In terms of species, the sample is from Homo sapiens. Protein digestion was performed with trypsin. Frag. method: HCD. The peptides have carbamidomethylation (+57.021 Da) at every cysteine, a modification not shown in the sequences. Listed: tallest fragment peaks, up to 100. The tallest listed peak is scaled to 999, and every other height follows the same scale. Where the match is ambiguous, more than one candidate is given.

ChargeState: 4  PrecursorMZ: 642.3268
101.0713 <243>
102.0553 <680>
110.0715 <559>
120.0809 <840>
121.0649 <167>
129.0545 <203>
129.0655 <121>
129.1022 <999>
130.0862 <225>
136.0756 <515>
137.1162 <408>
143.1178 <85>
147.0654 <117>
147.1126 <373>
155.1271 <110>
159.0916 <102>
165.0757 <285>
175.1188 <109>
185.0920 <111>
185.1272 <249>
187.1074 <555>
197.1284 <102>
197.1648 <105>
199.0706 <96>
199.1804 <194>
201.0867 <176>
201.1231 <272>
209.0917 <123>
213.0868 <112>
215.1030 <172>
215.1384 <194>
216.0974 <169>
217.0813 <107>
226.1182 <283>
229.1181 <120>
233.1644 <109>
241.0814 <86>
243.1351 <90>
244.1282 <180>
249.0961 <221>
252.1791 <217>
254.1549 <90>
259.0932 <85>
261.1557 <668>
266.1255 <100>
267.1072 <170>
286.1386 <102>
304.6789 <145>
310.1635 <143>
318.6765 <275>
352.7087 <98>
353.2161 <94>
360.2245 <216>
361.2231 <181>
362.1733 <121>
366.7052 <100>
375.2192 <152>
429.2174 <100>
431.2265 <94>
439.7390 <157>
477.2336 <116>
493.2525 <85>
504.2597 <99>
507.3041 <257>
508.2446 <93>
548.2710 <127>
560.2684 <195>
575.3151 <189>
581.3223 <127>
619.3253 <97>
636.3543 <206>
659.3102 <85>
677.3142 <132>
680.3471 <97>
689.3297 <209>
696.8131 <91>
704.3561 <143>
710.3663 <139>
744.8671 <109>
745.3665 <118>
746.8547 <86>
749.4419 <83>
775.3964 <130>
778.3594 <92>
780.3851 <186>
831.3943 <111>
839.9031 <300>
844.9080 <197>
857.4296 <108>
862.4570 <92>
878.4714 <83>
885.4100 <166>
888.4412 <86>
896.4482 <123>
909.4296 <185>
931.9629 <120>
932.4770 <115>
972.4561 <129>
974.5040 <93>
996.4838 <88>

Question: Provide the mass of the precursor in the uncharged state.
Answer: It comes to 2565.278 Da, via (m/z − 1.00728) × 4.

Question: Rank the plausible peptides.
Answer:
* KLQHELEEAEERADIAESQVNK	very strong

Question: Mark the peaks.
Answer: 129.1022: y1-H2O; 102.0553: E immonium; 261.1557: y2; 110.0715: H immonium; 147.1126: y1; 839.9031: b14 2+; 318.6765: b5 2+; 507.3041: b4; 101.0713: Q immonium; 130.0862: y1-NH3; 360.2245: y3; 844.9080: y15 2+; 560.2684: b14 3+; 575.3151: y5; 780.3851: y14 2+; 909.4296: y16 2+; 244.1282: y2-NH3; 439.7390: b7 2+; 375.2192: b6 2+; 704.3561: y6; 310.1635: b5-NH3 2+; 775.3964: y7; 896.4482: b15 2+; 931.9629: b16 2+; 745.3665: y13 2+ 13C; 831.3943: b14-NH3 2+; 744.8671: y13 2+; 366.7052: b6-NH3 2+; 504.2597: b8 2+; 680.3471: y12 2+; 619.3253: b5-NH3; 431.2265: b7-NH3 2+; 353.2161: b3-NH3; 254.1549: b4 2+; 996.4838: b17 2+; 493.2525: y9-H2O 2+; 878.4714: b7

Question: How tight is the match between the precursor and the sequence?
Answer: That is an error of +4.3 ppm, since the calculated m/z is 642.3240.